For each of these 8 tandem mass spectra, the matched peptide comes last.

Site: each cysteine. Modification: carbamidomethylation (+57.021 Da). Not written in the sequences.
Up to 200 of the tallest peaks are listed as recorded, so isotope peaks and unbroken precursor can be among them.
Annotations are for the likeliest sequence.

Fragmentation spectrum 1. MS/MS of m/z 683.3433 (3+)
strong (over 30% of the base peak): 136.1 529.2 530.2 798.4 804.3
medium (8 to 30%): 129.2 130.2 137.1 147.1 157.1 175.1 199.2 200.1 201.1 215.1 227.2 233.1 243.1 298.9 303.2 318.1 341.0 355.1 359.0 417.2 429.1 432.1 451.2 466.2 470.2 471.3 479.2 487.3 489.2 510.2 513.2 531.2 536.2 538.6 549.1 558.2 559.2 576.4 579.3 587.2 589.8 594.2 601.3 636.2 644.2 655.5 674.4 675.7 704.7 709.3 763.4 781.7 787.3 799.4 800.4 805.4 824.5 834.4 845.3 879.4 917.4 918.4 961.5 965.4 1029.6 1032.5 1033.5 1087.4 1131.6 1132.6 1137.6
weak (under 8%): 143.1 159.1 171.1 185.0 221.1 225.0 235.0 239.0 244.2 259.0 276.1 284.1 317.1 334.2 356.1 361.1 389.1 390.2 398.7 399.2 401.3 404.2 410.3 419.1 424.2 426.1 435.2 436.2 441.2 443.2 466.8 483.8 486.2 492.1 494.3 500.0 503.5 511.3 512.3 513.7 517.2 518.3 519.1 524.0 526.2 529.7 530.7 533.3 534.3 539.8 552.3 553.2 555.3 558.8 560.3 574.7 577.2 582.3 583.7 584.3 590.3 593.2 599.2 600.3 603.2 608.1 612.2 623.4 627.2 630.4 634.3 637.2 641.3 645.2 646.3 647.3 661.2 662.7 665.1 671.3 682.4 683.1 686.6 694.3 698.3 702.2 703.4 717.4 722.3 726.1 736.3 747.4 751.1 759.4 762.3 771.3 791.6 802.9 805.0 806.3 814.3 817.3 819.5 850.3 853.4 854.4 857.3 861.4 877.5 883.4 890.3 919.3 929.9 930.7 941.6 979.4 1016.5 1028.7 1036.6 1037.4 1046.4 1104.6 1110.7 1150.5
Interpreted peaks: b2 2+ at 129.2; imm Y at 136.1; y1-H2O at 157.1; y1 at 175.1; y2 at 303.2; y3 at 432.1; b4-NH3 at 466.2; y4 at 529.2; y5 at 644.2; y5 isotope at 645.2; b6-H2O at 709.3; b7 at 798.4; b7 isotope at 799.4; y6 at 804.3; y7 at 917.4; y7 isotope at 918.4; b8 at 961.5; y8 at 1016.5; b9 at 1032.5; b9 isotope at 1033.5; y9 at 1087.4; b10 at 1131.6; b10 isotope at 1132.6
Shortlist:
#1 KQLIDEAYAVLCDPEQR [99%]

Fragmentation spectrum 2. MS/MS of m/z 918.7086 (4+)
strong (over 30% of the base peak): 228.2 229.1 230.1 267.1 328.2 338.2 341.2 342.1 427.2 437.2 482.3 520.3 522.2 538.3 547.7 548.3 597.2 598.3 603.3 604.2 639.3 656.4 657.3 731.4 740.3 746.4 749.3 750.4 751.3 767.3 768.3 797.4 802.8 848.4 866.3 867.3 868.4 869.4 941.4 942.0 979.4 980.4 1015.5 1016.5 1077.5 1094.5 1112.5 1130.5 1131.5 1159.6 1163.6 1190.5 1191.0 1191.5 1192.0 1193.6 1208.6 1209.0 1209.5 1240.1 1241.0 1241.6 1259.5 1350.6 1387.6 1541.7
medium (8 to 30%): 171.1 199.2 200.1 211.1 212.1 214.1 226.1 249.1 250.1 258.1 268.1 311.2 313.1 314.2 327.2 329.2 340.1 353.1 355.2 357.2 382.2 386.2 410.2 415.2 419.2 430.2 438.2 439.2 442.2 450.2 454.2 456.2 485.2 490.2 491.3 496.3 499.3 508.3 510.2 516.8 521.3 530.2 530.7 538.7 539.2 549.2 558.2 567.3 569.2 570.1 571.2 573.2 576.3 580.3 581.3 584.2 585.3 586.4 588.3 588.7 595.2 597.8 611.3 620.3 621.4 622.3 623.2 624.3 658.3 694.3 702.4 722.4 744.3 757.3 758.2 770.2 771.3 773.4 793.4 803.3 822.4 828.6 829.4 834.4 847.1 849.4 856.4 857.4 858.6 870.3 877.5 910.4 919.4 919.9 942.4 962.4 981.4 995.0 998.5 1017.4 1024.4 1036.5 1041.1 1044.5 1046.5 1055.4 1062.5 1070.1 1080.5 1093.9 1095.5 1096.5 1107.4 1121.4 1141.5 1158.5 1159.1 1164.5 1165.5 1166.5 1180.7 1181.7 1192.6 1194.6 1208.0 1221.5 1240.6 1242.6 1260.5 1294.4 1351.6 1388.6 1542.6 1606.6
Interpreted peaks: y2-H2O at 228.2; b2 at 267.1; b3 at 338.2; y3-H2O at 341.2; b4-H2O at 419.2; b4 at 437.2; b4 isotope at 438.2; y4 at 496.3; b5 at 538.3; b10 2+ at 547.7; b11 2+ at 597.2; b6 at 639.3; y5 at 656.4; b7-H2O at 749.3; b7 at 767.3; y6 at 771.3; b8-H2O or b23 3+ at 848.4; b8 at 866.3; b8 isotope at 867.3; y7 at 868.4; b9-H2O at 962.4; b9 at 980.4; b9 isotope at 981.4; y8-NH3 or y16 2+ at 998.5; y8 at 1015.5; y8 isotope at 1016.5; b10 at 1094.5; b10 isotope at 1095.5; y29 3+ or y9-H2O at 1112.5; y9 at 1130.5; y20 2+ at 1191.0; b11 at 1193.6; b11 isotope at 1194.6; y21 2+ at 1240.1; y10 at 1259.5; y10 isotope at 1260.5; y11 at 1387.6; y11 isotope at 1388.6
Shortlist:
#1 EHAVTTQVNNVVGTLNILYAM[Oxidation]KEDFPDCHLVK [98%]

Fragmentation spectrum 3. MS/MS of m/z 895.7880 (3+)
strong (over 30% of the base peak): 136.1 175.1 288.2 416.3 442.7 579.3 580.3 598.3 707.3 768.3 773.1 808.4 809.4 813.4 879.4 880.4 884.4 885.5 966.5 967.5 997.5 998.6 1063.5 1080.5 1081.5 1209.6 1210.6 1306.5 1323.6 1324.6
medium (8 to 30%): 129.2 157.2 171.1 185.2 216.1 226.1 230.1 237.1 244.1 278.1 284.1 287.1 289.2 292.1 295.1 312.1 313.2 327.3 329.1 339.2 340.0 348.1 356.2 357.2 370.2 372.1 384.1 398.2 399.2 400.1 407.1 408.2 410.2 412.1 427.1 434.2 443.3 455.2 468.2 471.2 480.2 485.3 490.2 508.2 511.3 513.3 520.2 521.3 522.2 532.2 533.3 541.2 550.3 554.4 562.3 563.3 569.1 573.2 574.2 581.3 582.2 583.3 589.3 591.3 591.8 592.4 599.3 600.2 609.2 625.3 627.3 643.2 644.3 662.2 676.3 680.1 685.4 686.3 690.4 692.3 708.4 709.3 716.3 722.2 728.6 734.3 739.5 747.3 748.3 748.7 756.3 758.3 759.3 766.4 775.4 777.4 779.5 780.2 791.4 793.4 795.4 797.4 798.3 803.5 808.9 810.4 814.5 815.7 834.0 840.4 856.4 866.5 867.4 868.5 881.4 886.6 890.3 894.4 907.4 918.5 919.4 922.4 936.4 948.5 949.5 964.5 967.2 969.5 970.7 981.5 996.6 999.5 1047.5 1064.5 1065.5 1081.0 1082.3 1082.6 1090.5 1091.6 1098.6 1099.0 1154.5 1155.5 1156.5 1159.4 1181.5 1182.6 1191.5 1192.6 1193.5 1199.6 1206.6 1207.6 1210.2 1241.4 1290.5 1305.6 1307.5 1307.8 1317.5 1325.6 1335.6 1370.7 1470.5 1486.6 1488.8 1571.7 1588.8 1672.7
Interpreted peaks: imm Y at 136.1; y1 at 175.1; y2 at 288.2; b3-NH3 at 339.2; b3 at 356.2; y3 at 416.3; b8 2+ at 442.7; b4-NH3 at 468.2; b4 at 485.3; y4 at 579.3; b5 at 598.3; y11 2+ at 662.2; b6 at 685.4; b6 isotope at 686.3; y5-NH3 at 690.4; y5 at 707.3; y5 isotope at 708.4; y6-NH3 at 791.4; b7-H2O at 795.4; b14 2+ at 803.5; y6 at 808.4; b7 at 813.4; b7 isotope at 814.5; b8-H2O at 866.5; b8-NH3 at 867.4; y7 at 879.4; y7 isotope at 880.4; b8 at 884.4; b8 isotope at 885.5; y8-H2O at 948.5; y8 at 966.5; b9 at 997.5; b9 isotope at 998.6; y9-NH3 at 1063.5; y9-NH3 isotope at 1064.5; y9 at 1080.5; b10 at 1098.6; b11 or b21 2+ at 1199.6; y10 at 1209.6; y11 at 1323.6; y11 isotope at 1324.6; y12 at 1486.6
Shortlist:
#1 KLNELSQAITTYNENSATQYQLR [99%]

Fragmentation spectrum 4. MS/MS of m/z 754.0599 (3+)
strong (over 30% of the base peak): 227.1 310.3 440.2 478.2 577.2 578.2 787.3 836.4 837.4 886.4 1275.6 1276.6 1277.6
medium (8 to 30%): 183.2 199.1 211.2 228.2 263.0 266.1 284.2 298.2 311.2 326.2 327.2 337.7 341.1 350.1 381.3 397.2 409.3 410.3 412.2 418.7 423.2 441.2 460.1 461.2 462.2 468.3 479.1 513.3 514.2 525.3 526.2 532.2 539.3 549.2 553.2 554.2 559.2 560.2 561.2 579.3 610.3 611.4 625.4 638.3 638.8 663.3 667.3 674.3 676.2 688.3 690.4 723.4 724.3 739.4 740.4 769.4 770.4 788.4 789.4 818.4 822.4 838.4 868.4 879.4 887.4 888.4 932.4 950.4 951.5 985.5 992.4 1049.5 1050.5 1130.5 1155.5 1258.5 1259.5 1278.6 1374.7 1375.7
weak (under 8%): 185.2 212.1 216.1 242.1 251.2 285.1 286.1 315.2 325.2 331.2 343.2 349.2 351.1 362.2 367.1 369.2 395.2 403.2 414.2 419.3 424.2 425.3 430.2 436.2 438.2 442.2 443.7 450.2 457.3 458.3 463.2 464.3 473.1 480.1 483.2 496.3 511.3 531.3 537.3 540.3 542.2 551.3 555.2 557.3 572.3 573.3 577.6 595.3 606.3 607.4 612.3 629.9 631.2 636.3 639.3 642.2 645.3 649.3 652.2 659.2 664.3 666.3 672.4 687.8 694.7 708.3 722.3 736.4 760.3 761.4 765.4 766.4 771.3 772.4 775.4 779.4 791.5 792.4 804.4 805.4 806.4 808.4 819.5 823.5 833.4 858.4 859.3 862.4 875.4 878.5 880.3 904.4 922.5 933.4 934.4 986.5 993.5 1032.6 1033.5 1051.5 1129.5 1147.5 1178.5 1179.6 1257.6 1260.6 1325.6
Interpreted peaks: y3 2+ at 199.1; b2 at 263.0; y2-H2O at 266.1; y2 at 284.2; b3 at 350.1; y3 at 397.2; y8 2+ at 418.7; b4-H2O at 460.1; y4 at 468.3; b4 at 478.2; b4 isotope at 479.1; y10 2+ at 525.3; y5 at 539.3; y5 isotope at 540.3; a5 at 549.2; b5-H2O at 559.2; b5-NH3 at 560.2; b5 at 577.2; y6 at 610.3; y6 isotope at 611.4; y12 2+ at 638.3; b6 at 674.3; y13 2+ at 688.3; y7 at 739.4; b7 at 787.3; b7 isotope at 788.4; y8-H2O at 818.4; y8 at 836.4; y8 isotope at 837.4; b8-H2O at 868.4; b8 at 886.4; b8 isotope at 887.4; b18 2+ or y9-H2O at 932.4; y9 at 950.4; b9 at 985.5; b9 isotope at 986.5; y10 at 1049.5; y11 at 1178.5; y11 isotope at 1179.6; y12 at 1275.6; y13 at 1374.7; y13 isotope at 1375.7
Shortlist:
#1 M[Oxidation]DSQVPLVVPEVNPEAAALHK [99%]

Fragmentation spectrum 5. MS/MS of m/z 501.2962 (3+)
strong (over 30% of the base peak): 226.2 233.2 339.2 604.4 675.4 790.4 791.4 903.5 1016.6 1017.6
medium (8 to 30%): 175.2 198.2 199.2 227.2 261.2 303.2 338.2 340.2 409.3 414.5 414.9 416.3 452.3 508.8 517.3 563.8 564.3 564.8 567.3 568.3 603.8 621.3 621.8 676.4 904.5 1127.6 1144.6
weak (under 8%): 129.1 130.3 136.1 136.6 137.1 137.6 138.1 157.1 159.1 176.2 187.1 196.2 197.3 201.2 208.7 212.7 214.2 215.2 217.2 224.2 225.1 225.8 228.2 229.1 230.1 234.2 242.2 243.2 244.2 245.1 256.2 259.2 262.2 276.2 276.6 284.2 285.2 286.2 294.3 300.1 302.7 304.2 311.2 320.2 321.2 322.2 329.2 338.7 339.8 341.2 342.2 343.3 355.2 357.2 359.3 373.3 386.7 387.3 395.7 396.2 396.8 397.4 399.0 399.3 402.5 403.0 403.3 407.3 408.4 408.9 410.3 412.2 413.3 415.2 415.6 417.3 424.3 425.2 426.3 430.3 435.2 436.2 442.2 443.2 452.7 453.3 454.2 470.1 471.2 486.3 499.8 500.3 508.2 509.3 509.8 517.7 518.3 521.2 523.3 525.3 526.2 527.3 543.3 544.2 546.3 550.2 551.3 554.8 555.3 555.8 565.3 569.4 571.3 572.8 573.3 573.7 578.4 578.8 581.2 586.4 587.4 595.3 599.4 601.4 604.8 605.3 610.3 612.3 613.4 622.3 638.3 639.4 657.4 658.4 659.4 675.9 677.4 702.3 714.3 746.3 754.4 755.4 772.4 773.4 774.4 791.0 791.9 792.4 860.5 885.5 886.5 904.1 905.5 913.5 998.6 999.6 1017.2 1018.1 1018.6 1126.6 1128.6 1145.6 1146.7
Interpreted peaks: y1-H2O at 157.1; y1 at 175.2; y6 3+ at 226.2; a2 at 233.2; b2 at 261.2; y2-H2O at 285.2; y2 at 303.2; y6 2+ at 338.2; y7 2+ at 395.7; b7 2+ or y11 3+ at 414.5; y3 at 416.3; y3 isotope at 417.3; y8 2+ at 452.3; y9 2+ at 508.8; y4 at 517.3; y10-H2O 2+ at 563.8; y10 2+ at 572.8; y5-NH3 at 587.4; y5 at 604.4; y11 2+ at 621.8; y6 at 675.4; y7 at 790.4; y8 at 903.5; y9 at 1016.6; y10-NH3 at 1127.6; y10-NH3 isotope at 1128.6; y10 at 1144.6; y10 isotope at 1145.6
Shortlist:
#1 IFPQLIDASTLKR [99%]

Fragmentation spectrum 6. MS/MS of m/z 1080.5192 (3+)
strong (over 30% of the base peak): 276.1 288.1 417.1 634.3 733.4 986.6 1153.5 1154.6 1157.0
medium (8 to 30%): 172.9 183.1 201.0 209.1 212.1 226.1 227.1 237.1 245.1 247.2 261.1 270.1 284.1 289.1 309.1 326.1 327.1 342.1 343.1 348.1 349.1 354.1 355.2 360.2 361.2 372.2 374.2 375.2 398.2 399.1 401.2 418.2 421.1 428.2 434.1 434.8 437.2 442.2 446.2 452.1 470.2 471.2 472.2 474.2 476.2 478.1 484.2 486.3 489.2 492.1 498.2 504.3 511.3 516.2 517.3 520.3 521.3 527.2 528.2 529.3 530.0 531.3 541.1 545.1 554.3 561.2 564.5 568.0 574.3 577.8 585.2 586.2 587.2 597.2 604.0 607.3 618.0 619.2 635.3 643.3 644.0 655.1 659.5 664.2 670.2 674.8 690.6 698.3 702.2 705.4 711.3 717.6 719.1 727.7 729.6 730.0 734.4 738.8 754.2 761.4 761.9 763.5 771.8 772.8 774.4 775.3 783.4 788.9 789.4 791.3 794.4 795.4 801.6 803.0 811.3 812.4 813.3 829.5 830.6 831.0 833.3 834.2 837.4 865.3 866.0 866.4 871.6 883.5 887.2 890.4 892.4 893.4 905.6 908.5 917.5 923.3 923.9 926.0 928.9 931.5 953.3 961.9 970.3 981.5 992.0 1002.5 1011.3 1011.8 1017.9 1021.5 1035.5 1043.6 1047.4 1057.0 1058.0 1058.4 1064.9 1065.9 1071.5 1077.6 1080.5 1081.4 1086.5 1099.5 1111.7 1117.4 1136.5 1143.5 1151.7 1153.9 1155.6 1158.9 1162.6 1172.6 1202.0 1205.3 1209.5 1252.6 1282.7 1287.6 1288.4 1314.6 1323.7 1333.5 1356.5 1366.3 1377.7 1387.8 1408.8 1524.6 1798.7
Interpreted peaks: y2 at 261.1; b3-H2O at 270.1; b3 at 288.1; y3 at 360.2; b4-H2O at 399.1; b4 at 417.1; b5-H2O at 498.2; b5 at 516.2; y4 at 520.3; y5 at 634.3; y5 isotope at 635.3; b7-NH3 at 670.2; y6 at 733.4; y6 isotope at 734.4; b14 2+ at 763.5; y16 2+ at 931.5; y10 or y20 2+ at 1153.5
Shortlist:
#1 DGDEVNGFTASWVM[Oxidation]QASFKPPLIVNCVNK [90%]

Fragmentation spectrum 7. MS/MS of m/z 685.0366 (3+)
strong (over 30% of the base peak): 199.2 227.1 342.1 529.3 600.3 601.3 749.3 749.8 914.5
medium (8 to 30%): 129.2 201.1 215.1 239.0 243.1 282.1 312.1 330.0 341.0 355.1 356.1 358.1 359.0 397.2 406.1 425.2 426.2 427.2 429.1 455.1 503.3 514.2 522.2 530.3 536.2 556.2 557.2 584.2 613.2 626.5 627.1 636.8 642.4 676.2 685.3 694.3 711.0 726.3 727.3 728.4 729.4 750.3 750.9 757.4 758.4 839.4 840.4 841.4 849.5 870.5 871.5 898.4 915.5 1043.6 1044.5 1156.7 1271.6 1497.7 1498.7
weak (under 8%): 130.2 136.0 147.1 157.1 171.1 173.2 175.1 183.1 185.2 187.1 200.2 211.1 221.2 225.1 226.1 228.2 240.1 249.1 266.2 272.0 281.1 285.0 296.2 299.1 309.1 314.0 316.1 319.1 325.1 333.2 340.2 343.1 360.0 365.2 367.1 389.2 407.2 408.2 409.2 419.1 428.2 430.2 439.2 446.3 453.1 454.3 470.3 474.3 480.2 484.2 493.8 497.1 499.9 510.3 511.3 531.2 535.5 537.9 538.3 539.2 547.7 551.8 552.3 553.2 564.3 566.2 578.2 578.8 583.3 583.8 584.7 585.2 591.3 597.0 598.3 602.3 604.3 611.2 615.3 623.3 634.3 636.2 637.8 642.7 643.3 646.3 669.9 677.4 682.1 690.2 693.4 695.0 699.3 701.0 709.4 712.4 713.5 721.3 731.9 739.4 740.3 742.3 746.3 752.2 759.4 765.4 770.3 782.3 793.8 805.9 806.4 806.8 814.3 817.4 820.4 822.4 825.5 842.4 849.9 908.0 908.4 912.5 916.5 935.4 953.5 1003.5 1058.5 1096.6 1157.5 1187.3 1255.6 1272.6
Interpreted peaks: y1 at 175.1; a2 at 199.2; y2-NH3 at 215.1; b2 at 227.1; y3 at 333.2; b4-H2O at 425.2; y4 at 446.3; y5 at 503.3; y9 2+ at 522.2; b5-H2O at 538.3; b5 at 556.2; y10 2+ at 578.8; y6 at 600.3; y11 2+ at 636.8; y7 at 728.4; y7 isotope at 729.4; y13 2+ at 749.8; b7 at 782.3; y15-H2O 2+ at 840.4; y15 2+ at 849.5; y8 at 914.5; y8 isotope at 915.5; y9 at 1043.6; y9 isotope at 1044.5; y10 at 1156.7; y10 isotope at 1157.5; y11 at 1271.6; y11 isotope at 1272.6; y13 at 1497.7; y13 isotope at 1498.7
Shortlist:
#1 ILESLPEDIEWKPGITGR [99%]

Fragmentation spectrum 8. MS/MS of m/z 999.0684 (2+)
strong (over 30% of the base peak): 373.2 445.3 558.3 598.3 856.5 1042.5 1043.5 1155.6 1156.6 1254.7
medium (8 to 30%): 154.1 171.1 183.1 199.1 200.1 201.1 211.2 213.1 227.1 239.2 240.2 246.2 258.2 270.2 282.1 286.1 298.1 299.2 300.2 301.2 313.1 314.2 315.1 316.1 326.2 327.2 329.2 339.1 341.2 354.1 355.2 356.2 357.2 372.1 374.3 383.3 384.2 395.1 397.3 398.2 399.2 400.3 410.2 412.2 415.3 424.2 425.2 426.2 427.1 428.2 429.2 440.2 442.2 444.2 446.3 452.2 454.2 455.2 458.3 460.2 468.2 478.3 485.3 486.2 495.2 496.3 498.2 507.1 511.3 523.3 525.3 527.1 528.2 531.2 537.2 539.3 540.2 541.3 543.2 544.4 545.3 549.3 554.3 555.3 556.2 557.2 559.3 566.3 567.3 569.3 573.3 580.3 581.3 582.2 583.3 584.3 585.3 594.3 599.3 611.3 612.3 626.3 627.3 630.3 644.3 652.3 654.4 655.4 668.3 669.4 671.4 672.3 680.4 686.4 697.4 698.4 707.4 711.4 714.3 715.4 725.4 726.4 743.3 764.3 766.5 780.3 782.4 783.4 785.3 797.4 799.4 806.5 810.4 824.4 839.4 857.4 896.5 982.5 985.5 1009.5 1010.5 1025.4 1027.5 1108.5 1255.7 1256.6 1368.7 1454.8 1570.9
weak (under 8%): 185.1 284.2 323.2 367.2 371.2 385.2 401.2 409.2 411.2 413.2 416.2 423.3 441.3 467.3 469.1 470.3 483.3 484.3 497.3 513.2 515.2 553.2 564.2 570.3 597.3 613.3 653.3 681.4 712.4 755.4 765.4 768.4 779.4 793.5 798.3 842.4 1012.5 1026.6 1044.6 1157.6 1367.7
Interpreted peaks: b2 at 171.1; y2 at 246.2; b3 at 258.2; b4 at 315.1; y3-H2O at 356.2; y3-NH3 at 357.2; y3 at 374.3; b5-H2O at 410.2; b5 at 428.2; y4 at 445.3; y4 isotope at 446.3; a6 at 515.2; b6-H2O at 525.3; y5-NH3 at 541.3; b6 at 543.2; y5 at 558.3; y5 isotope at 559.3; b7-H2O at 612.3; b7 at 630.3; y6-NH3 at 654.4; y6 at 671.4; a8 at 715.4; b8-H2O at 725.4; b8-H2O isotope at 726.4; b8 at 743.3; y7-NH3 at 782.4; y7 at 799.4; b9-H2O at 824.4; y8-NH3 at 839.4; b9 at 842.4; y8 at 856.5; y9 at 985.5; b11 at 1012.5; y10 at 1042.5; y10 isotope at 1043.5; y11 at 1155.6; y11 isotope at 1156.6; y12 at 1254.7; y12 isotope at 1255.7; y13 at 1367.7; y13 isotope at 1368.7; y14 at 1454.8
Shortlist:
#1 VASGLDSLVLGEGQILAQVK [99%]

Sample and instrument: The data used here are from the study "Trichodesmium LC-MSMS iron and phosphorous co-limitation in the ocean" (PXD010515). Organism(s): Trichodesmium erythraeum IMS101. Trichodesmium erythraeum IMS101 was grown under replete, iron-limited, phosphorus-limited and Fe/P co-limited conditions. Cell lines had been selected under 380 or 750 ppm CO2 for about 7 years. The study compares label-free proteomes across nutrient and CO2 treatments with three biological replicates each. Proteins were proteolysed with trypsin. Spectra were acquired on Orbitrap Fusion. Fragments were measured at unit resolution, so match them within 0.5 m/z.